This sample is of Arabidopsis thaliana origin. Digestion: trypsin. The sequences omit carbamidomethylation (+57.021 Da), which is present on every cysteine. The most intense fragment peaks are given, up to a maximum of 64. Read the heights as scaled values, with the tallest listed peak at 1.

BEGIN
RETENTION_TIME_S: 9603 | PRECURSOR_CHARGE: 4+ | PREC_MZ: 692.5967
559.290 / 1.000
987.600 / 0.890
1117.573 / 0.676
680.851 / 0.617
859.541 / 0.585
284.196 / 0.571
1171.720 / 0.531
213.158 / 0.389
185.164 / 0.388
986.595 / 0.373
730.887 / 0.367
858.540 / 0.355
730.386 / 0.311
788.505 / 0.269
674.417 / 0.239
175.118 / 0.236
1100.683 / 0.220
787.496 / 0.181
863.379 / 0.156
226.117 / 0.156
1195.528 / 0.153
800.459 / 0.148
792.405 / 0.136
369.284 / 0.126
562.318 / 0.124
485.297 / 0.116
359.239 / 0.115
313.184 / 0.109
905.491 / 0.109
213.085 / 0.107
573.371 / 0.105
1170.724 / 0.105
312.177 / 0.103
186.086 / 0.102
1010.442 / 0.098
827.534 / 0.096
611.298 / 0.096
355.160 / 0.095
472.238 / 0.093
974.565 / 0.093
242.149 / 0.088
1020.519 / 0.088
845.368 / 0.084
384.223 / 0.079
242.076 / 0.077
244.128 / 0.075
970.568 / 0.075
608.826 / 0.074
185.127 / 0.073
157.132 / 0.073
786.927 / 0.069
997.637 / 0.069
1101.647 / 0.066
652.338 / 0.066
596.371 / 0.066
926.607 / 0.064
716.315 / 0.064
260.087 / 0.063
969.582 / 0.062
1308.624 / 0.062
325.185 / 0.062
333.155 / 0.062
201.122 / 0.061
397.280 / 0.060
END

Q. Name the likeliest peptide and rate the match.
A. N[Deamidated]GSLVEDFFGQLVGSVPDLTEHLHR
Match confidence: high, 98%

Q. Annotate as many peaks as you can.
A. y1 175.118, y2 312.177, y4 562.318, y6 792.405, y7 905.491, y8 1020.519, y9 1117.573, y9^2 559.290, y10^2 608.826, y11^2 652.338, y12^2 680.851, y13^2 730.386, y14^2 786.927, b3 260.087, b5 472.238, b7 716.315, b8 863.379, b9 1010.442, b11 1195.528, b3-H2O 242.076, b4-H2O 355.160, b8-H2O 845.368, internal-VGS-H2O 226.117, internal-VGS 244.128, internal-FGQ 333.155, y13^2 13C 730.887

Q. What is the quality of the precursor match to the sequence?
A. Compared with the calculated m/z (692.5976), the error amounts to -1.3 ppm.

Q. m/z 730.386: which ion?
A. It is y13^2 at m/z 730.386: the last 13 residues (VGSVPDLTEHLHR), charge 2+.